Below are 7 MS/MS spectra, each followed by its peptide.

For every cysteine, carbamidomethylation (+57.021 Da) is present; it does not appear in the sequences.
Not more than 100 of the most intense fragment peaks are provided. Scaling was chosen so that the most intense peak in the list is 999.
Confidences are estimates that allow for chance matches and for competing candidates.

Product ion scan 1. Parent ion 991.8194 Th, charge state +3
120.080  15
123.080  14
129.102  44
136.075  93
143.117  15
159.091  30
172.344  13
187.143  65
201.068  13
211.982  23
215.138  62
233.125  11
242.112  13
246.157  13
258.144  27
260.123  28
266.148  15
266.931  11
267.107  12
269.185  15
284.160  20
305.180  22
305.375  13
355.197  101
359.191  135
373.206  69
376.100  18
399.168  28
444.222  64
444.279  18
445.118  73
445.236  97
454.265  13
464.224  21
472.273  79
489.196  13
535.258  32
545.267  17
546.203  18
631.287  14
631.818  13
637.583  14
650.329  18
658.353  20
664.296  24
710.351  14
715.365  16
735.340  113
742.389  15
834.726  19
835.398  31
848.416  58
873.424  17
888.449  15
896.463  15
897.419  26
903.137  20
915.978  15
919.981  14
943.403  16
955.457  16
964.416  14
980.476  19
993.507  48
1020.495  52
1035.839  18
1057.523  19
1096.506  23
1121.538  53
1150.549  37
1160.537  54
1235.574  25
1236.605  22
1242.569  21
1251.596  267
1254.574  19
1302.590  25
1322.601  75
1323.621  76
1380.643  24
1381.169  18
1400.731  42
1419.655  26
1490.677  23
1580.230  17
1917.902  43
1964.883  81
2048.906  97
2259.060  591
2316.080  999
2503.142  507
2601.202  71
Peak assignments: y22 (2316.080), y21 (2259.060), y23^2+ (1251.596), TSAV internal (359.191), b4-H2O (355.197), y19 (2048.906), Y immonium (136.075), b5 (472.273), y24 (2601.202), b4 (373.206), a2 (187.143), SAVW internal (444.222), b2 (215.138), y1-H2O (129.102), W immonium (159.091), TSA internal (260.123), SAV internal (258.144), y13 (1419.655), y10 (1096.506), y14 (1490.677), y3 (305.180), y23-H2O^2+ (1242.569), b3-H2O (284.160), b6 (658.353), a5 (444.279), b7 (715.365), y6 (710.351), b5-H2O (454.265), TSA-H2O internal (242.112), HE internal (267.107)
Peptide candidates:
* ITSAVWGPLGECVIAGHESGELNQYSAK (90%)

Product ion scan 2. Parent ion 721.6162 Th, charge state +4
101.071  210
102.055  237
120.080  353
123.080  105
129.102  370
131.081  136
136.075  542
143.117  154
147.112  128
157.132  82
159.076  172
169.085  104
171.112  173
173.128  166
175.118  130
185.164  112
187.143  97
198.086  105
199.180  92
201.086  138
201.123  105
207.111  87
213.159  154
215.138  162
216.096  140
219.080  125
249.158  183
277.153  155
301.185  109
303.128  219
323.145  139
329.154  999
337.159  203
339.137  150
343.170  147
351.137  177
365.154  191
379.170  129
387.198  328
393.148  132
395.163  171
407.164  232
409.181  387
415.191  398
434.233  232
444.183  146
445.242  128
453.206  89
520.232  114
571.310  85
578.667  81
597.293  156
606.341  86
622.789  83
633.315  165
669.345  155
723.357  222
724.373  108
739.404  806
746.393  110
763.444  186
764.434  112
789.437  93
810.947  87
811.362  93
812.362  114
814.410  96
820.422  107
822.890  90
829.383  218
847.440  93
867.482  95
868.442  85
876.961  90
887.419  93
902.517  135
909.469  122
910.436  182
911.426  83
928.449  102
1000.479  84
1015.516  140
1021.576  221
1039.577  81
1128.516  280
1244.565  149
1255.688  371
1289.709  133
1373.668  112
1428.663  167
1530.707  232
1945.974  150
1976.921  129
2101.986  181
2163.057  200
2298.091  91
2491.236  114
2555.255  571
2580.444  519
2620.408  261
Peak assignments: y23 (2555.255), Y immonium (136.075), y4 (434.233), y18 (2101.986), b2 (159.076), y5 (597.293), b3 (216.096), a2 (131.081), y1 (175.118), y6^2+ (379.170), b9-H2O (764.434), b3-H2O (198.086), y20 (2298.091)
Peptide candidates:
* GTGIVSAPVPKKLLM[+15.9949]M[+15.9949]AGIDDCYTSAR (90%)

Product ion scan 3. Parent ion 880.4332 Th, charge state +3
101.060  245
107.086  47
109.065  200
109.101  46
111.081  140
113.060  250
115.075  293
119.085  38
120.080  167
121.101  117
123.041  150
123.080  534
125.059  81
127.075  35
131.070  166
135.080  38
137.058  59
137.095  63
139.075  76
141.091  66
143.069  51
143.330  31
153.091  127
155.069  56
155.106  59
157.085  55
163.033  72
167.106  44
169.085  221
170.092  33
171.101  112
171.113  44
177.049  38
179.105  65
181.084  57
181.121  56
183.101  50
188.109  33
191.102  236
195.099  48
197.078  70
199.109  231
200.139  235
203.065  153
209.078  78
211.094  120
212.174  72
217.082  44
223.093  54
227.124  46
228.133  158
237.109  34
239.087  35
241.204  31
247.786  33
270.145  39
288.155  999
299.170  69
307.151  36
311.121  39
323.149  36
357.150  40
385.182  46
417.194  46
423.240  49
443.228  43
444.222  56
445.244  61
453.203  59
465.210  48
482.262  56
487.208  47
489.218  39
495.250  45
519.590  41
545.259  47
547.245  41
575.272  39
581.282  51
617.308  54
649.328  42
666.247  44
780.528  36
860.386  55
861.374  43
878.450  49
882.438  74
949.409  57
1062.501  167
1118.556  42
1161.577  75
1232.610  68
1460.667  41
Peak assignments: y3 (288.155), y2 (191.102), a2 (200.139), b9 (1062.501), F immonium (120.080), b2 (228.133), b10 (1161.577), b3 (299.170), b11 (1232.610), b8 (949.409), y4 (417.194), y3-H2O (270.145)
Peptide candidates:
* NIATYEEQLVALFGTNMDIVEPTA (90%)

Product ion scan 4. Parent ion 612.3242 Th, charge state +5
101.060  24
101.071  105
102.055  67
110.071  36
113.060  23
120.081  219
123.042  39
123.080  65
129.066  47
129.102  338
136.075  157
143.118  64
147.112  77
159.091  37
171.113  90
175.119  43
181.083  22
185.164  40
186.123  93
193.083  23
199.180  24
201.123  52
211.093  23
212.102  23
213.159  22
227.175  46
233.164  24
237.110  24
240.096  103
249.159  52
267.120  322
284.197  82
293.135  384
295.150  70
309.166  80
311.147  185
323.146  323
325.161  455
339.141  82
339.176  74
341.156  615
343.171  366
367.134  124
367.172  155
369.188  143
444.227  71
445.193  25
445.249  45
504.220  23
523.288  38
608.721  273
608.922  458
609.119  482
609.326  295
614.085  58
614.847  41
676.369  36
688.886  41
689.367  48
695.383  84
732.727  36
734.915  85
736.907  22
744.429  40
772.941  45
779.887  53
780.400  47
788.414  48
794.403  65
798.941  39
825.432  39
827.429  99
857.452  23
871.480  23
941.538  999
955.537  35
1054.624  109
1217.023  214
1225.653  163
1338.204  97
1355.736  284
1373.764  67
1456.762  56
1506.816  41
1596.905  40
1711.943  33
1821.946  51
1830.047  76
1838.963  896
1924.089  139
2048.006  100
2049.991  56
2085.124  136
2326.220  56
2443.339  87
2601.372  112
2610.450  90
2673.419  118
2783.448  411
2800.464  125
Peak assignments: p-NH3^5+ isotope (609.119), p-NH3^5+ (608.922), y24-H2O (2783.448), y1-H2O (129.102), y12 (1355.736), p-H2O^5+ (608.721), F immonium (120.081), b3-H2O (367.172), RPD internal (369.188), y17 (1924.089), y23 (2673.419), a1 (101.071), b2-NH3 (240.096), y13^2+ (734.915), y18^3+ (695.383), y1 (147.112), y25-NH3^2+ (1456.762), y14 (1596.905), y21^3+ (825.432), W immonium (159.091), y15 (1711.943)
Peptide candidates:
* QQQAKFDQCVLDKLGWVRPDLGQLSK (90%)

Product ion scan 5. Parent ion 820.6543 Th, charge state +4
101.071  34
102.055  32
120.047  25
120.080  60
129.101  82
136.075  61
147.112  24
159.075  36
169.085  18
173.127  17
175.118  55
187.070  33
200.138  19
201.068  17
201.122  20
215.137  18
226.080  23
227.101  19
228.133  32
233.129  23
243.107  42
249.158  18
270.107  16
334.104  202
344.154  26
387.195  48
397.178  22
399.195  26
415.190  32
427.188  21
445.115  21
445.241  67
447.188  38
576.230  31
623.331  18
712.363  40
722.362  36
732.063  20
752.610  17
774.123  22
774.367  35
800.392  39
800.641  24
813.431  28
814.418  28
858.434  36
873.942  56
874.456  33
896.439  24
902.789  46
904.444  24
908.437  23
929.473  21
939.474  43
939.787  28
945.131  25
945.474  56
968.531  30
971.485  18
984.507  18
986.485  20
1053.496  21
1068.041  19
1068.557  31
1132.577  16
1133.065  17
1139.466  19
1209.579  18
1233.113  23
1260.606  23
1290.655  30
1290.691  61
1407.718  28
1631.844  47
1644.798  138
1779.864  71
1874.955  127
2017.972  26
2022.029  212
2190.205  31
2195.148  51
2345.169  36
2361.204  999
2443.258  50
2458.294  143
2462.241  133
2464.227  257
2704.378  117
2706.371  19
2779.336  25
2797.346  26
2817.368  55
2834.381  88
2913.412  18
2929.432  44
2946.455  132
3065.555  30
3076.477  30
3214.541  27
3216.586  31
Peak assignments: y20 (2361.204), y17 (2022.029), b3 (334.104), y21 (2462.241), y25 (2946.455), y16 (1874.955), y23 (2704.378), Y immonium (136.075), F immonium (120.080), y15^2+ (873.942), y1 (175.118), y25-NH3 (2929.432), NQ internal (243.107), b4 (447.188), a2 (159.075), Q immonium (101.071), b2 (187.070), E immonium (102.055), LN internal (228.133), b5 (576.230), y26-NH3 (3076.477), y11 (1290.655), NQT internal (344.154), y24^3+ (945.131), y16-NH3^2+ (929.473), LN-CO internal (200.138), PE internal (227.101), TL internal (215.137), y19^2+ (1132.577), b3-CH4SO (270.107)
Peptide candidates:
* DAM[+15.9949]LENQTPELFQDVNKPKYNGTLNLDR (90%)

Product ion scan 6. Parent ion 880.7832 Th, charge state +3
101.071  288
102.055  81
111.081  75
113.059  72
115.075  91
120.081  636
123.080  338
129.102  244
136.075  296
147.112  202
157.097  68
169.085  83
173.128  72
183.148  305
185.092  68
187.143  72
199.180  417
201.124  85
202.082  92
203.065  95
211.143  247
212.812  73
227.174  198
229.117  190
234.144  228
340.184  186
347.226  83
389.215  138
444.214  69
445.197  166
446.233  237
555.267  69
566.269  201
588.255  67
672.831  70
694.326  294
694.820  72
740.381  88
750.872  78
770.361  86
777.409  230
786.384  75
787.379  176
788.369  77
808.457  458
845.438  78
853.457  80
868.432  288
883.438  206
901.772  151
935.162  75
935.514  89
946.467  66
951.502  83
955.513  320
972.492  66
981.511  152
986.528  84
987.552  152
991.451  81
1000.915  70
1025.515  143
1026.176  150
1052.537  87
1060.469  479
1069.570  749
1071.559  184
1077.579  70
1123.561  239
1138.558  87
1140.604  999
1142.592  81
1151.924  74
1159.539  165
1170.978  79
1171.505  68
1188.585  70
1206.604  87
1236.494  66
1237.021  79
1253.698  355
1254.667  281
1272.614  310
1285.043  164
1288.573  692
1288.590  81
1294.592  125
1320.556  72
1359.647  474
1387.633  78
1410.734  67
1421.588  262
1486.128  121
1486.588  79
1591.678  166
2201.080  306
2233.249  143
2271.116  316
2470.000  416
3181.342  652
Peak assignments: y10 (1140.604), y9 (1069.570), F immonium (120.081), a14 (1359.647), y7 (808.457), y11 (1253.698), y8 (955.513), b14^2+ (694.326), y1-H2O (129.102), y10-NH3 (1123.561), y2 (234.144), y1 (147.112), b2 (229.117), b22-H2O^2+ (1138.558), y23^2+ (1206.604), y9-NH3 (1052.537), a2 (201.124), y3 (347.226), E immonium (102.055), b13 (1288.590), b15^2+ (750.872), b14 (1387.633), b7 (786.384)
Peptide candidates:
* IDPNM[+15.9949]KAGATSEGVLANFFNSLLSK (90%)

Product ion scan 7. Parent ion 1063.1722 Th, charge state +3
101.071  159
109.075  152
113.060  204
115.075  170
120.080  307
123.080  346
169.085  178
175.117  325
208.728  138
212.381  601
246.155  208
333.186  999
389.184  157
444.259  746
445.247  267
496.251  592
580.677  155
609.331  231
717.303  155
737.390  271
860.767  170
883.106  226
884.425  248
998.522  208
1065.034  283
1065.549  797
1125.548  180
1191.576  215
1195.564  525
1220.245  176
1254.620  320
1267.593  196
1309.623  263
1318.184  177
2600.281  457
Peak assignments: y3 (333.186), y4 (496.251), b10 (1195.564), y1 (175.117), y10 (1254.620), F immonium (120.080), y6 (737.390), y7 (884.425), y5 (609.331), y2 (246.155), Q immonium (101.071), QLM[+15.9949] internal (389.184)
Peptide candidates:
* FTYRGVDLDQLLDM[+15.9949]SYEQLM[+15.9949]QLYSAR (90%)

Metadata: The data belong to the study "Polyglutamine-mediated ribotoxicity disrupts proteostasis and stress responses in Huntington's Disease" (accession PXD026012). Organisms in this study: Homo sapiens and Mus musculus. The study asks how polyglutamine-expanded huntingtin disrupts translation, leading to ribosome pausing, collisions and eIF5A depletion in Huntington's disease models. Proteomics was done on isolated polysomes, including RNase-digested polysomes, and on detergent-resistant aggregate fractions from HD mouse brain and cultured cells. Polysome or detergent-resistant aggregate proteins precipitated with methanol-chloroform, reduced, alkylated and trypsin digested in urea. Peptides were separated by nanoLC on a C18 EASY-Spray column and analysed by data-dependent MS/MS on a Q Exactive Plus or Orbitrap Elite. The proteins had been digested by trypsin. Multiply charged fragments may be listed at their singly charged m/z, since the data were charge-deconvoluted.